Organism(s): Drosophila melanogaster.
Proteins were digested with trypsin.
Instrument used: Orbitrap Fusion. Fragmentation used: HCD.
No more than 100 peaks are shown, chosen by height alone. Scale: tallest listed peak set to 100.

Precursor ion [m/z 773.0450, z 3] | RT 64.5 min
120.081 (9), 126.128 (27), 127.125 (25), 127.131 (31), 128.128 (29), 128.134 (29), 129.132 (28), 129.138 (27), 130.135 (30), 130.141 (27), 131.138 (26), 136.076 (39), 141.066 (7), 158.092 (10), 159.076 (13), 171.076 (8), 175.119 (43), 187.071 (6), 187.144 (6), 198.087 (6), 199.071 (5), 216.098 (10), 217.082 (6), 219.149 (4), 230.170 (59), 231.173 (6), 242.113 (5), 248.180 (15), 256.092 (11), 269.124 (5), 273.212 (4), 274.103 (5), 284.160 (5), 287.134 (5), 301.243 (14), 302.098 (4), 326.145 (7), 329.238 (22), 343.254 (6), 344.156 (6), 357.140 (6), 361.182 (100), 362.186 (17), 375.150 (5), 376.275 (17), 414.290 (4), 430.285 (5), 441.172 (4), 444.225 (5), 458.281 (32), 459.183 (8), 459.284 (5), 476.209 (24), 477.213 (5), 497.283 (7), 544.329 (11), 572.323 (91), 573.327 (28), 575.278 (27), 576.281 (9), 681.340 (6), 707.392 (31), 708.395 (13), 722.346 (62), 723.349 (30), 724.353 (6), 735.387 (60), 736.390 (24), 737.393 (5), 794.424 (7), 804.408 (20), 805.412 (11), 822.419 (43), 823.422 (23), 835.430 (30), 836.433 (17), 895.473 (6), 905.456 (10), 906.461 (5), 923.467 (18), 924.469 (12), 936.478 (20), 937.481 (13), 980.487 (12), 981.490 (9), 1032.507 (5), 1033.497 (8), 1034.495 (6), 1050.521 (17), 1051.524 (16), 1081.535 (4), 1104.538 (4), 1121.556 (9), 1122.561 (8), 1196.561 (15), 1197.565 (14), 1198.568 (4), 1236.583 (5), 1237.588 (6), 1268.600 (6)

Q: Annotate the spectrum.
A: y1 +R 175.119, y3 +GE 361.182, y4 +D 476.209, y5 +V 575.278, y6 +F 722.346, y7 +L 835.430, y8 +T 936.478, y9 +N 1050.521, y10 +A 1121.556, y11 +D 1236.583, b1 +(+229.16)-V 329.238, b2 +E 458.281, b3 +N 572.323, b4 +Y 735.387, b5 +S 822.419, b6 +T 923.467, b7 +G 980.487, b8 +T 1081.535, b9 +D 1196.561, y1-NH3 158.092, y2-NH3 287.134, y3-NH3 344.156, y4-NH3 459.183, y9-H2O 1032.507, y9-NH3 1033.497, y10-NH3 1104.538, b5-H2O 804.408, b6-H2O 905.456, a1 301.243, a2 430.285, a3 544.329, a4 707.392, a5 794.424, a6 895.473, int(TG-H2O) 141.066, int(TG) 159.076, int(DA) 187.071, int(NT-H2O) 198.087, int(TD-H2O) 199.071, int(NT) 216.098, int(TD) 217.082, int(GTD-H2O) 256.092, int(GTD) 274.103, int(DGE) 302.098, int(TGTD) 375.150, immonium F 120.081, immonium Y 136.076, intact tag 230.170, tag reporter 126.128, tag reporter 127.125, tag reporter 127.131, tag reporter 128.128, tag reporter 128.134, tag reporter 129.132, tag reporter 129.138, tag reporter 130.135, tag reporter 130.141, tag reporter 131.138, intact tag+i 231.173, y3+i 362.186, b2+i 459.284, y4+i 477.213, b3+i 573.327, y5+i 576.281, a4+i 708.395, y6+i 723.349, y6+2i 724.353, b4+i 736.390, b4+2i 737.393, b5-H2O+i 805.412, b5+i 823.422, y7+i 836.433, b6-H2O+i 906.461, b6+i 924.469, y8+i 937.481, b7+i 981.490, y9-NH3+i 1034.495, y9+i 1051.524, y10+i 1122.561, b9+i 1197.565, b9+2i 1198.568, y11+i 1237.588

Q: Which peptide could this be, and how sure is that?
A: (+229.16)-VENYSTGTDANTLFVDGER
Certainty: 0.99